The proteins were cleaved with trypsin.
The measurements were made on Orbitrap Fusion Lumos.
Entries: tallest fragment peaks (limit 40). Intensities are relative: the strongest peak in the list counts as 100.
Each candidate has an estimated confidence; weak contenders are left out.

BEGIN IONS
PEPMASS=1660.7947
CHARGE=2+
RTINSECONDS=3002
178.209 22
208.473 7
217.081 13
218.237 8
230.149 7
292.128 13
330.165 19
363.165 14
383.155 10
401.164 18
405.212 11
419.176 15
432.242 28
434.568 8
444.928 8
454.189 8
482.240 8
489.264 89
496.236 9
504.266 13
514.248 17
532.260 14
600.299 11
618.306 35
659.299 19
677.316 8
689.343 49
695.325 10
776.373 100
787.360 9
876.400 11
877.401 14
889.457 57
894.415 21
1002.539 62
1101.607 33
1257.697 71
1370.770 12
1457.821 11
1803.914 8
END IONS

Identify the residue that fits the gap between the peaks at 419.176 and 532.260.
Here the gap is 113.084, a match for leucine or isoleucine (L/I) with its residue mass of 113.084.

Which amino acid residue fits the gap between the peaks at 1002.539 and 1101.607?
For a gap of 99.068, the match is valine (V), with residue mass 99.068.

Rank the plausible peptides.
TTSELYQAFYDAQEDTSIGVVLLSAEGPSTK (near certain, 99%)

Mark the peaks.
{"217.081": "internal SE", "230.149": "y2-18", "292.128": "internal YQ", "330.165": "internal SEL", "363.165": "internal YQA", "401.164": "b4-18", "405.212": "internal LYQ", "419.176": "b4", "432.242": "y4", "489.264": "y5", "504.266": "a5", "514.248": "b5-18", "532.260": "b5", "600.299": "y6-18", "618.306": "y6", "677.316": "b6-18", "689.343": "y7", "695.325": "b6", "776.373": "y8", "876.400": "b8-18", "889.457": "y9", "894.415": "b8", "1002.539": "y10", "1101.607": "y11", "1257.697": "y13", "1370.770": "y14", "1457.821": "y15"}

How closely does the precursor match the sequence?
With a calculated m/z of 1660.8065, the error comes to -7.1 ppm.

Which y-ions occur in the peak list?
y4, y5, y6, y7, y8, y9, y10, y11, y13, y14 and y15.

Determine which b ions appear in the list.
b4, b5, b6 and b8.